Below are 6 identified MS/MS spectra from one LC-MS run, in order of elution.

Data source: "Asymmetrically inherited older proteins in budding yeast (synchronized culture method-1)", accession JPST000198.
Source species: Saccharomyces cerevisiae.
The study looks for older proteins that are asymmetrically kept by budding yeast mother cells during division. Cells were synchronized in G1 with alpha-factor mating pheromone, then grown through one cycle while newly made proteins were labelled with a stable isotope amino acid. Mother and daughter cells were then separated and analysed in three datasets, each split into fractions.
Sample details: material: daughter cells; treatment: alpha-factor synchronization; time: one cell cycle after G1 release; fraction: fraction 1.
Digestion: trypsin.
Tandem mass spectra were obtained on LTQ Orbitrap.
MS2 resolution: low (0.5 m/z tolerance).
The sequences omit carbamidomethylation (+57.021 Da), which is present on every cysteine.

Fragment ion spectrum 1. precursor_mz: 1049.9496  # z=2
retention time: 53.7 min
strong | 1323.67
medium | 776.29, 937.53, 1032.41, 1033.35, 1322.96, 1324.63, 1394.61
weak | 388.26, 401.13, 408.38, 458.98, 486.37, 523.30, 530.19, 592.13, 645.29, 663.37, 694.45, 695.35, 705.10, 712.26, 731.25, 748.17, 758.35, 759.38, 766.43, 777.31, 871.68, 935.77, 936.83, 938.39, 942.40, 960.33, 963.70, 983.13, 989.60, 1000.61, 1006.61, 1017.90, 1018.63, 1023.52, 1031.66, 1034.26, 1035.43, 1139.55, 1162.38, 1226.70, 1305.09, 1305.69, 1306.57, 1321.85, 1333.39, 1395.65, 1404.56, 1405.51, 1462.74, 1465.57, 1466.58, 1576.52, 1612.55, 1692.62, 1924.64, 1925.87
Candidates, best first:
1. IDEEM[+15.9949]AAPSSDGNAGDDNLR[+6.0201] (99%)
Chemical formula: C75[13C]6H129N25O38S
Monoisotopic mass: 2097.8852 Da
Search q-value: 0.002
Protein match: Vacuolar lysine transporter YPQ1 (YPQ1, Q12010)
Residues: 138-157
Peaks accounted for: 1323.67 (y13), 1324.63 (y13 isotope), 776.29 (b7), 1394.61 (y14), 937.53 (y9), 695.35 (y6), 758.35 (b7-H2O), 1395.65 (y14 isotope), 1139.55 (y11), 1465.57 (y15), 1404.56 (b14), 1162.38 (b11), 766.43 (y7), 777.31 (b7 isotope), 523.30 (y4), 938.39 (y9 isotope), 1333.39 (b13), 759.38 (b7-H2O isotope), 1405.51 (b14 isotope), 1466.58 (y15 isotope), 942.40 (b9-H2O)

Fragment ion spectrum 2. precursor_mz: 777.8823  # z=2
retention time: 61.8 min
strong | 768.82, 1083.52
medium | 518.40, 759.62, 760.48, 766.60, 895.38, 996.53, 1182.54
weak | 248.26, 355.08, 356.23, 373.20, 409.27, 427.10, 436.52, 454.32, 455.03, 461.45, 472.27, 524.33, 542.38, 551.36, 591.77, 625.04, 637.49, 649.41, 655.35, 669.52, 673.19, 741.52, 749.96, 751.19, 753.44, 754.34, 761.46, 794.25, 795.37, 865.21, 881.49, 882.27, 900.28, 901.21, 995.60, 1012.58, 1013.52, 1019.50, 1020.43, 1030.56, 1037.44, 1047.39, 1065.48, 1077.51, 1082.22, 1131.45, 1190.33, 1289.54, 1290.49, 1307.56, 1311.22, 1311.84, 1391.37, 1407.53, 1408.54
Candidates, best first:
1. QDEVSTEELGNVTK[+6.0201] (99%)
Chemical formula: C57[13C]6H105N17O28
Monoisotopic mass: 1553.7516 Da
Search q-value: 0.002
Protein match: UBP3-associated protein BRE5 (BRE5, P53741)
Residues: 248-261
Peaks accounted for: 768.82 (prec-H2O^2+), 1083.52 (y10), 996.53 (y9), 766.60 (y7), 1182.54 (y11), 895.38 (y8), 637.49 (y6), 472.27 (b4), 454.32 (b4-H2O), 1311.84 (y12), 373.20 (b3), 356.23 (b3-NH3), 524.33 (y5), 355.08 (b3-H2O)

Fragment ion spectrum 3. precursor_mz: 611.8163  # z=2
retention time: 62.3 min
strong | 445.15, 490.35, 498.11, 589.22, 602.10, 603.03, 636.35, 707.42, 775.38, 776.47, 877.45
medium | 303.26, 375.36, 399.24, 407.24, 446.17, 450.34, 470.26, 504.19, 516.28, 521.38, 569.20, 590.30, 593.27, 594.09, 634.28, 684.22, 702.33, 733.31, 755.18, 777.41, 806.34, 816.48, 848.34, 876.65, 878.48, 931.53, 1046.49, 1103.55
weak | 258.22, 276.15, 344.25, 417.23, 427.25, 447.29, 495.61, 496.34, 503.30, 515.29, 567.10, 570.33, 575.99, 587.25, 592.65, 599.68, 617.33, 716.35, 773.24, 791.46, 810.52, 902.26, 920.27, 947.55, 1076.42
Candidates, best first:
1. K[+6.0201]DAEAWFTSR[+6.0201] (98%)
Chemical formula: C42[13C]12H79N15O17
Monoisotopic mass: 1221.6181 Da
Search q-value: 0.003
Peaks accounted for: 707.42 (b6), 521.38 (b5), 450.34 (b4), 702.33 (y5), 504.19 (b5-NH3), 303.26 (b3-H2O), 516.28 (y4), 503.30 (b5-H2O)

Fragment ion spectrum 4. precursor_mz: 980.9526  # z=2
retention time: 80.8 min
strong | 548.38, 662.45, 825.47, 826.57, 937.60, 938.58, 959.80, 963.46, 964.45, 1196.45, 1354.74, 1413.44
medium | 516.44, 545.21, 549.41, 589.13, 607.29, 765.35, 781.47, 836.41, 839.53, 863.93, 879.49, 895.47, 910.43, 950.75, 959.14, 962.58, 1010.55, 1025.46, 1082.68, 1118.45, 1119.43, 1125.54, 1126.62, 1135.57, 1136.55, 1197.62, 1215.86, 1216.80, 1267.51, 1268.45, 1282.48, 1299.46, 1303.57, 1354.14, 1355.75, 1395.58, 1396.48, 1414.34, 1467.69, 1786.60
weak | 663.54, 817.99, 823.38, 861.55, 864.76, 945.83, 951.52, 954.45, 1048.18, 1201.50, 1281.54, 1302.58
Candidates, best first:
1. AYSGDISAADDNLNPFER[+6.0201] (99%)
Chemical formula: C77[13C]6H123N23O32
Monoisotopic mass: 1959.8906 Da
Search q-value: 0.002
Protein match: Altered inheritance of mitochondria protein 3 (AIM3, P38266)
Residues: 913-930
Peaks accounted for: 1354.74 (y12), 1196.45 (y10), 1125.54 (y9), 1267.51 (y11), 1355.75 (y12 isotope), 607.29 (b6), 1010.55 (y8), 895.47 (y7), 1268.45 (y11 isotope), 863.93 (y16^2+), 1467.69 (y13), 589.13 (b6-H2O), 1197.62 (y10 isotope), 781.47 (y6), 1126.62 (y9 isotope), 836.41 (b9), 765.35 (b8), 945.83 (y17^2+), 1048.18 (b11-H2O)

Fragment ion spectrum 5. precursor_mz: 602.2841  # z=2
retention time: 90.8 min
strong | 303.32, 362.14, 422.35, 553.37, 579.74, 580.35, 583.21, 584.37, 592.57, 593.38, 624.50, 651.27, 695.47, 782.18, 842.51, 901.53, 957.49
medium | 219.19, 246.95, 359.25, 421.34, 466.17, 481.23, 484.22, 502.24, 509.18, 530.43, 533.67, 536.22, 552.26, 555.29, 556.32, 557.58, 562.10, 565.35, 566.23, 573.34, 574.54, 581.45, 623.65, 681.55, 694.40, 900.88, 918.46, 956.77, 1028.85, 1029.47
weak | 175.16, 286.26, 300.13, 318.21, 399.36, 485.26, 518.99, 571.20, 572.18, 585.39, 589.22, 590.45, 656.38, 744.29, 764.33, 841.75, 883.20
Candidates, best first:
1. DMDFAAMLQR[+6.0201] (99%)
Chemical formula: C44[13C]6H80N14O16S2
Monoisotopic mass: 1202.5519 Da
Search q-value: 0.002
Peaks accounted for: 695.47 (y6), 624.50 (y5), 553.37 (y4), 651.27 (b6), 782.18 (b7), 422.35 (y3), 580.35 (b5), 957.49 (y8), 842.51 (y7), 362.14 (b3), 509.18 (b4), 481.23 (a4), 552.26 (a5), 219.19 (a2), 581.45 (b5 isotope), 764.33 (b7-H2O)

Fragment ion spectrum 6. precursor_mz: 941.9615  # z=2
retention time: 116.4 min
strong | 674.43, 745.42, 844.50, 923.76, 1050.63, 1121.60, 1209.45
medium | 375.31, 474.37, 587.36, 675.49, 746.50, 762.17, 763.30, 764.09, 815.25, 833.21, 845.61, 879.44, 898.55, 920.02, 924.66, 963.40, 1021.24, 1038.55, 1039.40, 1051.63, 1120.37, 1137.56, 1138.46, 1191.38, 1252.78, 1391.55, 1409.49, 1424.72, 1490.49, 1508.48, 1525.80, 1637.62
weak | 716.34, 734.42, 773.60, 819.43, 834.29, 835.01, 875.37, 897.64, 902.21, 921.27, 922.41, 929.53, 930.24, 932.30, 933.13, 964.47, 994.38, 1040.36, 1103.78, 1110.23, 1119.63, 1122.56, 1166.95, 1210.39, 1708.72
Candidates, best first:
1. VDDEGDMASLVASIVEAR[+6.0201] (90%)
Chemical formula: C71[13C]6H129N21O31S
Monoisotopic mass: 1881.9085 Da
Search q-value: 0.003
Protein match: General transcription and DNA repair factor IIH subunit SSL1 (SSL1, Q04673)
Residues: 89-106
Peaks accounted for: 1050.63 (y10), 1121.60 (y11), 920.02 (b9), 833.21 (b8), 963.40 (y9), 1051.63 (y10 isotope), 1252.78 (y12), 762.17 (b7), 1424.72 (y14), 815.25 (b8-H2O), 1122.56 (y11 isotope), 933.13 (prec-H2O^2+), 902.21 (b9-H2O), 1103.78 (y11-H2O), 964.47 (y9 isotope), 834.29 (b8 isotope), 835.01 (y16^2+)